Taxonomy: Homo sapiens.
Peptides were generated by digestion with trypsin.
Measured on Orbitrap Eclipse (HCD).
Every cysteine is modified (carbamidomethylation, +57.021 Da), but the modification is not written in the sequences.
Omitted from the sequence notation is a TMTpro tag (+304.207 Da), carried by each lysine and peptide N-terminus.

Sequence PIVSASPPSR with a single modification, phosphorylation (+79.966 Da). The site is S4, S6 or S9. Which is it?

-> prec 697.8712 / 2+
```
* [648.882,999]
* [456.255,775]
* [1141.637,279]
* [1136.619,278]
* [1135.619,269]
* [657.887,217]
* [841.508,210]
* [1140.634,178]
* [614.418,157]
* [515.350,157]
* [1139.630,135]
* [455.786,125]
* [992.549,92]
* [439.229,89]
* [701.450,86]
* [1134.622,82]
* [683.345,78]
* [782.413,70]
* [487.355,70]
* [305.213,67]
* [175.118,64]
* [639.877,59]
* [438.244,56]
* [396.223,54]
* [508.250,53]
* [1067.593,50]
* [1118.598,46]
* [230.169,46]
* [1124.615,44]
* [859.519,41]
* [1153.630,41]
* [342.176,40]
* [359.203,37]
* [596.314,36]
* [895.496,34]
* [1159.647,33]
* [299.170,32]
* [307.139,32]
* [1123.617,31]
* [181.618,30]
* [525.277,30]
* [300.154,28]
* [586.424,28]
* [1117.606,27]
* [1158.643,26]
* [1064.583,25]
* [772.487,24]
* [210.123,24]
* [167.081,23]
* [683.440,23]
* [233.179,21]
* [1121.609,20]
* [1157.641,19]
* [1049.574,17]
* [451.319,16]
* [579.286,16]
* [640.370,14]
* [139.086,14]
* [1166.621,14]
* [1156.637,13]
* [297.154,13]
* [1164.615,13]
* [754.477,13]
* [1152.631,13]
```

Position of the modification: S6. Written out: PIVSAS(+79.97)PPSR. On the basis of b4 at 701.450 and b5 at 772.487, the site that fits is S6, not S4. Ion(s) y3 at 359.203 and y4 at 456.255: match for S6, no match for S9.

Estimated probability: 99%
What each peak is:
| m/z | ion |
|---|---|
| 648.882 | prec-H3PO4++ |
| 456.255 | y4 |
| 841.508 | b6-H3PO4 |
| 614.418 | b3 |
| 515.350 | b2 |
| 439.229 | y4-NH3 |
| 701.450 | b4 |
| 683.345 | y7-H3PO4 |
| 782.413 | y8-H3PO4 |
| 487.355 | a2 |
| 305.213 | intact tag |
| 175.118 | y1 |
| 438.244 | y4-H2O |
| 342.176 | y3-NH3 |
| 359.203 | y3 |
| 596.314 | y6-H3PO4 |
| 895.496 | y9-H3PO4 |
| 525.277 | y5-H3PO4 |
| 586.424 | a3 |
| 772.487 | b5 |
| 683.440 | b4-H2O |
| 754.477 | b5-H2O |